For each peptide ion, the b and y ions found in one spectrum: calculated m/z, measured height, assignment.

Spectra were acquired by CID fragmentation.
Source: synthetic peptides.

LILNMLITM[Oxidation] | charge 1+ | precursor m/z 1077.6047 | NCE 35
340.2595;9 b3
380.1850;34 y3
454.3024;33 b4
493.2690;67 y4
585.3429;396 b5
624.3095;104 y5
698.4269;1000 b6
738.3525;114 y6
811.5110;963 b7
851.4365;323 y7
912.5587;481 b8
964.5206;21 y8

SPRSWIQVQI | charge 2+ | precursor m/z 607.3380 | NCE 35
185.0921;1 b2
260.1605;103 y2
341.1932;27 b3
359.2289;87 y3
364.1979;2 b6^2+
428.2252;64 b4
428.2272;64 b7^2+
477.7614;275 b8^2+
487.2875;89 y4
515.2957;4 y8^2+
541.7907;1000 b9^2+
600.3715;10 y5
614.3045;28 b5
727.3886;193 b6
786.4509;8 y6
855.4471;240 b7
873.4828;16 y7
954.5156;430 b8
1029.5840;2 y8
1082.5741;15 b9

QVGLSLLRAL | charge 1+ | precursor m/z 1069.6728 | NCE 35
359.2401;46 y3
398.2398;19 b4
472.3242;57 y4
485.2718;29 b5
585.4083;83 y5
598.3559;67 b6
672.4403;80 y6
711.4399;56 b7
785.5244;56 y7
842.5458;131 y8
867.5411;759 b8
938.5782;1000 b9
941.6143;100 y9

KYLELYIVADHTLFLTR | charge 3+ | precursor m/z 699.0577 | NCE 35
276.1666;31 y2
292.1656;17 b2
324.1918;11 b5^2+
325.2052;10 y5^2+
389.2507;61 y3
405.2496;35 b3
444.2585;78 y7^2+
462.2655;17 b7^2+
534.2922;58 b4
536.3191;111 y4
537.2905;75 y9^2+
547.3182;50 b9^2+
586.8248;189 y10^2+
604.8317;81 b10^2+
643.3668;107 y11^2+
647.3763;119 b5
649.4032;221 y5
673.3611;507 b11^2+
723.8850;96 b12^2+
724.8984;107 y12^2+
750.4509;393 y6
780.4271;77 b13^2+
781.4405;212 y13^2+
810.4396;96 b6
845.9618;250 y14^2+
853.9612;60 b14^2+
887.5098;254 y7
902.5038;586 y15^2+
910.5033;70 b15^2+
923.5237;107 b7
961.0271;52 b16^2+
984.0355;1000 y16^2+
1002.5367;104 y8
1022.5921;80 b8
1073.5739;96 y9
1093.6292;26 b9
1172.6422;80 y10
1208.6561;65 b10
1285.7263;27 y11
1345.7151;15 b11
1448.7897;15 y12

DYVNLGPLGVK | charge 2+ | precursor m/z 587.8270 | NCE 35
246.1812;34 y2
279.0975;292 b2
285.6841;4 y6^2+
303.2027;138 y3
342.2262;2 y7^2+
378.1660;218 b3
399.2476;4 y8^2+
416.2867;5 y4
448.7818;140 y9^2+
492.2089;101 b4
513.3395;212 y5
530.3135;25 y10^2+
570.3610;1000 y6
605.2930;450 b5
662.3144;127 b6
683.4450;200 y7
759.3672;3 b7
797.4880;544 y8
872.4512;92 b8
896.5564;286 y9
929.4727;52 b9
1028.5411;157 b10

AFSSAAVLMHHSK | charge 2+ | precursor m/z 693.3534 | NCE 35
219.1128;47 b2
234.1448;117 y2
306.1448;48 b3
371.2037;365 y3
393.1768;60 b4
426.2314;193 y7^2+
464.2140;159 b5
497.2686;149 y9^2+
508.2551;606 b10^2+
508.2627;606 y4
535.2511;316 b6
540.7845;173 y10^2+
576.7845;208 b11^2+
584.3006;569 y11^2+
620.3006;712 b12^2+
634.3195;296 b7
639.3032;985 y5
747.4036;250 b8
752.3872;1000 y6
851.4556;679 y7
878.4440;185 b9
922.4927;831 y8
993.5298;294 y9
1015.5030;453 b10
1080.5619;217 y10
1152.5619;355 b11
1167.5939;237 y11
1239.5939;341 b12
1314.6624;9 y12

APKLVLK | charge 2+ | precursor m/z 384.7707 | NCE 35
147.1128;106 y1
169.0972;70 b2
205.6417;1 b4^2+
260.1969;54 y2
297.1921;38 b3
300.7258;271 y5^2+
311.7180;3 b6^2+
349.2522;1000 y6^2+
359.2653;40 y3
410.2762;40 b4
472.3493;142 y4
509.3446;92 b5
600.4443;252 y5
622.4286;360 b6
697.4971;82 y6

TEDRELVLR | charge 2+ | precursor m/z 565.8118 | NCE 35
175.1190;64 y1
231.0975;14 b2
251.6164;1 b4^2+
288.2030;31 y2
315.2027;1 y5^2+
316.1377;1 b5^2+
346.1245;5 b3
372.6798;3 b6^2+
387.2714;38 y3
393.2532;554 y6^2+
422.2140;3 b7^2+
450.7667;1000 y7^2+
478.7560;4 b8^2+
500.3555;105 y4
502.2256;28 b4
515.2880;13 y8^2+
629.3981;96 y5
631.2682;47 b5
744.3522;42 b6
785.4992;1 y6
843.4207;126 b7
900.5261;1 y7
956.5048;154 b8
1029.5687;1 y8

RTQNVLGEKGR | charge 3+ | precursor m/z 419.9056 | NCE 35
175.1190;79 y1
180.6213;23 y3^2+
193.6110;6 b3^2+
232.1404;90 y2
245.1426;16 y4^2+
250.6324;79 b4^2+
258.1561;45 b2
273.6534;171 y5^2+
300.1666;156 b5^2+
330.1954;251 y6^2+
356.7086;31 b6^2+
360.2354;149 y3
379.7296;45 y7^2+
385.2194;70 b7^2+
386.2146;191 b3
436.7511;16 y8^2+
489.2780;99 y4
500.2576;586 b4
513.7881;13 b9^2+
542.2989;33 b10^2+
546.2994;1000 y5
551.3042;74 y10^2+
599.3260;540 b5
659.3835;382 y6
712.4100;71 b6
758.4519;9 y7
769.4315;24 b7
872.4948;3 y8
898.4741;22 b8
1000.5534;1 y9
1083.5906;1 b10

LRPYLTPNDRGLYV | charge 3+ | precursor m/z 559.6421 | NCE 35
184.1263;1 b3^2+
270.1924;12 b2
281.1496;172 y2
304.1818;1 y5^2+
322.2000;23 b5^2+
361.6952;2 y6^2+
367.2452;6 b3
372.7238;294 b6^2+
394.2336;8 y3
421.2502;5 b7^2+
451.2551;17 y4
467.2431;1000 y8^2+
478.2716;20 b8^2+
517.7669;65 y9^2+
530.3085;18 b4
535.7851;10 b9^2+
574.3090;4 y10^2+
607.3562;9 y5
613.8356;30 b10^2+
642.3464;10 b11^2+
643.3926;82 b5
655.8406;3 y11^2+
698.8884;497 b12^2+
704.3670;24 y12^2+
722.3832;19 y6
744.4403;362 b6
780.4201;712 b13^2+
836.4261;30 y7
841.4930;1 b7
933.4789;196 y8
955.5359;1 b8
1034.5265;10 y9
1070.5629;1 b9
1147.6106;1 y10